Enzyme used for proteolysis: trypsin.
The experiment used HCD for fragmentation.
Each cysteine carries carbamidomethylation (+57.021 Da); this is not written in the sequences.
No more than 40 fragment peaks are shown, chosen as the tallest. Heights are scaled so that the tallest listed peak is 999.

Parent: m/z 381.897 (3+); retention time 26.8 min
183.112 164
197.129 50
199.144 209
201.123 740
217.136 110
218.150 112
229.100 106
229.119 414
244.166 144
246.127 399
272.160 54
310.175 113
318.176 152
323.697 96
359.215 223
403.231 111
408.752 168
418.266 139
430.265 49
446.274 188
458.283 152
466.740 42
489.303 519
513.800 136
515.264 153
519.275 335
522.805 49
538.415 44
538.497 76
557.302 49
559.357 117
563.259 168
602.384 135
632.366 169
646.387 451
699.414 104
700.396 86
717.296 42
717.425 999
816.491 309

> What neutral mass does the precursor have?
1142.669 Da, i.e. (m/z − 1.00728) × 3.

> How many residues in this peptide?
Residues: 11.

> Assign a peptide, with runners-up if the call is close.
* VEVVASLKNGK | 0.99

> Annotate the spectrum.
199.144: internal VV, 201.123: a2+, 229.119: b2+, 272.160: internal ASL, 310.175: b3-H2O+, 318.176: y3+, 323.697: y6++, 359.215: y7++, 408.752: y8++, 446.274: y4+, 458.283: y9++, 513.800: y10-H2O++, 522.805: y10++, 559.357: y5+, 646.387: y6+, 699.414: y7-H2O+, 700.396: y7-NH3+, 717.425: y7+, 816.491: y8+

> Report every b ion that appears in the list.
b2.

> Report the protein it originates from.
C-X-C motif chemokine 5 (CXCL5, P42830), residues 78 to 88 (not unique: other genes encoding it, 1).